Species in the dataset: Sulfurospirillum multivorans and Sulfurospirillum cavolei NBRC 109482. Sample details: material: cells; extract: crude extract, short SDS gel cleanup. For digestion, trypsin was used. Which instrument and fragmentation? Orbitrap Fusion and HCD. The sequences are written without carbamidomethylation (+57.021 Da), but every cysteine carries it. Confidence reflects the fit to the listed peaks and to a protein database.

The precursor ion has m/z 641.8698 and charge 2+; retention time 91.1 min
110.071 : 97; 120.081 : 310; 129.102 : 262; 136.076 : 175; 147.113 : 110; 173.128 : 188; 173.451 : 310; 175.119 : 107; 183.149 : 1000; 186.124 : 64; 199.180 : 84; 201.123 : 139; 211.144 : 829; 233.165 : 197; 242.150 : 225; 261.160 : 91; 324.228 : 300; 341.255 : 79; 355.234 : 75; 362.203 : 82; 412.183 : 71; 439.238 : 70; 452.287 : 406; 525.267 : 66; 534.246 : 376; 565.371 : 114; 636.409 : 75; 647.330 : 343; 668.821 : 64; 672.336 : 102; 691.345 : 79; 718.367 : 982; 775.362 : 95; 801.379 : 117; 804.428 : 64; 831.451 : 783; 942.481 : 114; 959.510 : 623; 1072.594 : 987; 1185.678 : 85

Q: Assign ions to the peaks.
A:
175.119	y1
183.149	a2
211.144	b2
242.150	LQ internal
324.228	b3
355.234	ILQ internal
452.287	b4
534.246	y5
565.371	b5
636.409	b6
647.330	y6
718.367	y7
831.451	y8
942.481	y9-17
959.510	y9
1072.594	y10
1185.678	y11

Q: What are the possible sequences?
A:
* PILQIALGNMGR | 0.95
* PILQLALGNMGR | 0.05
Leucine and isoleucine cannot be told apart here.

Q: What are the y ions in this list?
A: y1, y5, y6, y7, y8, y9, y10 and y11.

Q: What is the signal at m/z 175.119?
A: The peak at m/z 175.119 comes from y1, that is, the last residue (R), charge 1+.

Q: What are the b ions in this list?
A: b2, b3, b4, b5 and b6.